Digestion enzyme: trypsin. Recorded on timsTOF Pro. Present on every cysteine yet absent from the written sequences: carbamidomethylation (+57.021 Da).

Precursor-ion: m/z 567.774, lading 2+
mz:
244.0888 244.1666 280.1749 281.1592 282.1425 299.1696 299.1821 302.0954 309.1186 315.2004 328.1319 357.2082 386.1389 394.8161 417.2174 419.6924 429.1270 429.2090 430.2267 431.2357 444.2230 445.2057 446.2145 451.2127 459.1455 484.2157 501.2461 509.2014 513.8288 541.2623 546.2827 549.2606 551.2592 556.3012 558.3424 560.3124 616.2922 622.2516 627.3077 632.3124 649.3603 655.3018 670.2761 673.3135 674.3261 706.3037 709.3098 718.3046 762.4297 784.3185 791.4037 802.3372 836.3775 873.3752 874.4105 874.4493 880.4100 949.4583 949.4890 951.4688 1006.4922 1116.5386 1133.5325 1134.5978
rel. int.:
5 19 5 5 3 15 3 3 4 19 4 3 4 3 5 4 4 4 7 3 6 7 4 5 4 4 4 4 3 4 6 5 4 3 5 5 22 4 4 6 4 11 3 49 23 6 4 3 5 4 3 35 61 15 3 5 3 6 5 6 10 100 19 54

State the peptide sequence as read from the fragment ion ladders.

Precursor at m/z 567.774 and 2+, hence neutral mass 1133.533 Da.

The y-ion series, read from the C-terminus, with a start of 19.018 (water plus a proton):
y2 244.1666: +225.1488 = a mass that would fit K + P
y3 315.2004: +71.0338 = A
y4 430.2267: +115.0263 = D
y? 616.2922: +186.0655 = a mass that would fit W, or A + D, or E + G
y? 673.3135: +57.0213 = G
y? 836.3775: +163.0640 = Y
y? 949.4583: +113.0808 = L/I
y? 1006.4922: +57.0339 = G
End of the y ladder to MH+: 128.05 = Q

Partial sequence: QGLYG[gap 186.0655]DA[gap 225.1488]. I and L are not distinguished.

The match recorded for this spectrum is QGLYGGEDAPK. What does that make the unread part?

- GE: calculated 186.064, observed 186.0655
- PK: calculated 225.148, observed 225.1488
Calculated mass 1133.535 Da; observed 1133.533 Da.

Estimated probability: 99%
Annotation: y2+ 244.1666; y3+ 315.2004; y4+ 430.2267; y6+ 616.2922; y7+ 673.3135; y8+ 836.3775; y9+ 949.4583; y10+ 1006.4922; b3+ 299.1696; y5-H2O+ 541.2623; y7-H2O+ 655.3018; b3-H2O+ 281.1592; b3-NH3+ 282.1425; b4-H2O+ 444.2230; b4-NH3+ 445.2057; b5-H2O+ 501.2461; b8-H2O+ 802.3372; b9-H2O+ 873.3752; internal GED 302.0954